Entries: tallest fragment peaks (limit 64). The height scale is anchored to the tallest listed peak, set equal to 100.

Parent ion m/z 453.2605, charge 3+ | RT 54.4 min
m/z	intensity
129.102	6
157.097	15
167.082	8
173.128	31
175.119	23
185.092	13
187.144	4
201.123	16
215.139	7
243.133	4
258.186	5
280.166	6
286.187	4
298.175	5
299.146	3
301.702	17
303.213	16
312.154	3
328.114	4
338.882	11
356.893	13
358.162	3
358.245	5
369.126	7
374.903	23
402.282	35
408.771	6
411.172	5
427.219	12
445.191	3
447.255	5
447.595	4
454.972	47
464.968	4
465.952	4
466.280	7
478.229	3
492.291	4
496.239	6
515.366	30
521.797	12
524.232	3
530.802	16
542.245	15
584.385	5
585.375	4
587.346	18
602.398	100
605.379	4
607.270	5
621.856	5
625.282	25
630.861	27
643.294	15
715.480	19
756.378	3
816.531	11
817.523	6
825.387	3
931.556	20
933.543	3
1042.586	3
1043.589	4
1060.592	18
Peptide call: PSLEDTLSLVKR, 99%
Modified residues: none
Molecular formula: C59H104N16O20
Calculated monoisotopic mass: 1356.7613 Da
Precursor mass error: -1.2 ppm
Source protein: tRNA-dihydrouridine(20) synthase [NAD(P)+]-like (DUS2, Q9NX74)
Order taken from the database: none
Annotated peaks: 602.398 [y5+] | 402.282 [y3+] | 173.128 [int. SL-CO] | 515.366 [y4+] | 630.861 [y11++] | 625.282 [b6-H2O+] | 175.119 [y1+] | 931.556 [y8+] | 715.480 [y6+] | 587.346 [y10++] | 1060.592 [y9+] | 301.702 [y5++] | 303.213 [y2+] | 201.123 [int. SL] | 530.802 [y9++] | 157.097 [a2+] | 643.294 [b6+] | 542.245 [b5+] | 185.092 [b2+] | 521.797 [y9-H2O++] | 427.219 [b4+] | 816.531 [y7+] | 167.082 [b2-H2O+] | 466.280 [y8++] | 215.139 [int. TL] | 408.771 [y7++] | 280.166 [b3-H2O+] | 358.245 [y6++] | 447.255 [precursor-H2O+++] | 584.385 [y5-H2O+] | 621.856 [y11-H2O++] | 258.186 [y4++] | 298.175 [b3+] | 286.187 [y2-NH3+] | 243.133 [int. LE] | 187.144 [int. TL-CO] | 585.375 [y5-NH3+] | 1043.589 [y9-H2O+ iso1] | 358.162 [int. LED] | 756.378 [b7+] | 445.191 [int. SLED] | 1042.586 [y9-H2O+] | 524.232 [b5-H2O+]

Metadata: Sample source (organism): Homo sapiens. How were the ions fragmented? By HCD.